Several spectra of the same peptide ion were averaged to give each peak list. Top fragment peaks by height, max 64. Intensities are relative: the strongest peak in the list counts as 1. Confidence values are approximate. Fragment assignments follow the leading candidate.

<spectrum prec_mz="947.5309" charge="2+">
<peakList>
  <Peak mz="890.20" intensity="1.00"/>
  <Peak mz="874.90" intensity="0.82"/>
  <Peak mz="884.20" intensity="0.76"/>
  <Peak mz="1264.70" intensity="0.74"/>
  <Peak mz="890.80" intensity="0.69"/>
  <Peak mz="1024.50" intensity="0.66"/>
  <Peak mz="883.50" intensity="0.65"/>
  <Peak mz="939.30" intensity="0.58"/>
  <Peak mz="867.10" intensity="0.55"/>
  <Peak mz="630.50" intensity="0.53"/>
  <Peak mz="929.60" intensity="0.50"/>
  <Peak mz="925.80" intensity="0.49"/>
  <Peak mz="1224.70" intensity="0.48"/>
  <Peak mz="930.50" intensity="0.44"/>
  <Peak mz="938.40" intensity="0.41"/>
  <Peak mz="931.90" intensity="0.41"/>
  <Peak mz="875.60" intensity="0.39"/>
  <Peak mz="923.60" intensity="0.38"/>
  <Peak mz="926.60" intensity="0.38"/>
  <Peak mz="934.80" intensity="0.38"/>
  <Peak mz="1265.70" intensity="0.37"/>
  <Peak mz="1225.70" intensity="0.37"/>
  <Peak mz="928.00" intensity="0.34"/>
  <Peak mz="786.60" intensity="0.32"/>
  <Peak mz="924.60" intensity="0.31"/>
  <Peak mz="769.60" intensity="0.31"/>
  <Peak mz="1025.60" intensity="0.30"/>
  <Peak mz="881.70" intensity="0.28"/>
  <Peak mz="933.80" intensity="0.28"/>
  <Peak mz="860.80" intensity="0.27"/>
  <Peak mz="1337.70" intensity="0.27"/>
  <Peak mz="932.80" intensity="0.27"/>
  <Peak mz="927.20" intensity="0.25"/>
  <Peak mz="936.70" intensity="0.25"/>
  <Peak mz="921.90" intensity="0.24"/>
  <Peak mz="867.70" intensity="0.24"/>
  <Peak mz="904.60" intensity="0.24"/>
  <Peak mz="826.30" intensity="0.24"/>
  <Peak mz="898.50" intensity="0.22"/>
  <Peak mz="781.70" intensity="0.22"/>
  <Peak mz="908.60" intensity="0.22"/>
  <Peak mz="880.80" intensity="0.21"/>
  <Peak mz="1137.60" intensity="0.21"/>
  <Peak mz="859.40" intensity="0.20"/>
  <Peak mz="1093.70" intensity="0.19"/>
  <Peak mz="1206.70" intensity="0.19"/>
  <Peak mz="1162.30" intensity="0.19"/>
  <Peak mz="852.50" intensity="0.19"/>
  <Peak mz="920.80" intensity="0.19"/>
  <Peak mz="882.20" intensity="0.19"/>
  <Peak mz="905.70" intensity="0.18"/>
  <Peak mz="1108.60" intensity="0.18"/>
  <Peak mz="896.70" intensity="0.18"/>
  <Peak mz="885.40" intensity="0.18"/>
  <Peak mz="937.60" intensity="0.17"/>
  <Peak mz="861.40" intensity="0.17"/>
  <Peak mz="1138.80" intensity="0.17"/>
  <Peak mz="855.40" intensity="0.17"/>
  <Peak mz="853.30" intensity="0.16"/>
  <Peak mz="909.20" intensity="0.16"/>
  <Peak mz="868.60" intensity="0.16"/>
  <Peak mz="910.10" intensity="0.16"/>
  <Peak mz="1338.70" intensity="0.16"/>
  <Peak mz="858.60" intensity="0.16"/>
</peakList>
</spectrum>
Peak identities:
  630.50 y5
  786.60 y6
  923.60 y7
  1024.50 y8
  1137.60 y9
  1224.70 y10
  1337.70 y11
  769.60 y13++
  826.30 y14++
  890.20 y16++
  1108.60 b11
  1264.70 b12
  1206.70 y10-H2O
  852.50 b9-H2O
  938.40 p-H2O++
  1025.60 y8 isotope
  1225.70 y10 isotope
  1265.70 b12 isotope
  1338.70 y11 isotope
Candidates:
1. DAGISLLSITHRPSLWK (confident)
Calculated mass: 1893.0472 Da; Protein: ATP-binding cassette sub-family D member 1 (Abcd1, D3ZHR2); Residues: 650-666

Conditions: The sample was taken from Rattus norvegicus. The technique used to fragment the peptides was CID. Expect fragment mass errors of up to 0.5 m/z.